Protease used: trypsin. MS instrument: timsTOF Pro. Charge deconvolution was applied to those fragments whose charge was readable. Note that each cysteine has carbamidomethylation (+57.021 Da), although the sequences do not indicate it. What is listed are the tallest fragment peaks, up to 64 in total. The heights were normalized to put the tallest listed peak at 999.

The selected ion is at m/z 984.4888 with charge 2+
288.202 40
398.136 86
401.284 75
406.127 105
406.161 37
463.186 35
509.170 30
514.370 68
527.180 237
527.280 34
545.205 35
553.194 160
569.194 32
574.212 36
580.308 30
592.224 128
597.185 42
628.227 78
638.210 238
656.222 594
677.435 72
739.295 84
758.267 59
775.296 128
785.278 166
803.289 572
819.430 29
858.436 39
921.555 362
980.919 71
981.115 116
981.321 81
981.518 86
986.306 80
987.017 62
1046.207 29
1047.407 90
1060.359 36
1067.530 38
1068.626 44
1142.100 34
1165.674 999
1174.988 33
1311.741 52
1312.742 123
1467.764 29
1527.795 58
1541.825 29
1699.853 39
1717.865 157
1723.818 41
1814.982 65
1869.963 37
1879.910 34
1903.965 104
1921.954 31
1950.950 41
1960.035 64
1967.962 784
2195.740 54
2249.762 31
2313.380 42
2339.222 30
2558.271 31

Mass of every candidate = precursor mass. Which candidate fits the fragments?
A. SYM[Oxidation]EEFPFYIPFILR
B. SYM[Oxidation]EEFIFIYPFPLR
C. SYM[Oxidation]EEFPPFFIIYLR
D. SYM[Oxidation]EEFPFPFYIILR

Answer D: SYM[Oxidation]EEFPFPFYIILR. How many b and y ions match? 12 for A, 8 for B, 10 for C and 14 for D.

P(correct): 99%
Marked peaks: 288.20 [y2], 398.14 [b3], 401.28 [y3], 406.13 [M[Oxidation]EE internal], 406.16 [EEF internal], 509.17 [b4-H2O], 514.37 [y4], 527.18 [b4], 553.19 [M[Oxidation]EEF internal], 569.19 [YM[Oxidation]EE internal], 592.22 [b5-CH4SO], 628.23 [a5], 638.21 [b5-H2O], 656.22 [b5], 677.44 [y5], 739.30 [b6-CH4SO], 775.30 [a6], 785.28 [b6-H2O], 803.29 [b6], 921.56 [y7], 1047.41 [b8], 1068.63 [y8], 1165.67 [y9], 1312.74 [y10], 1699.85 [y13-H2O], 1717.87 [y13], 1967.96 [parent]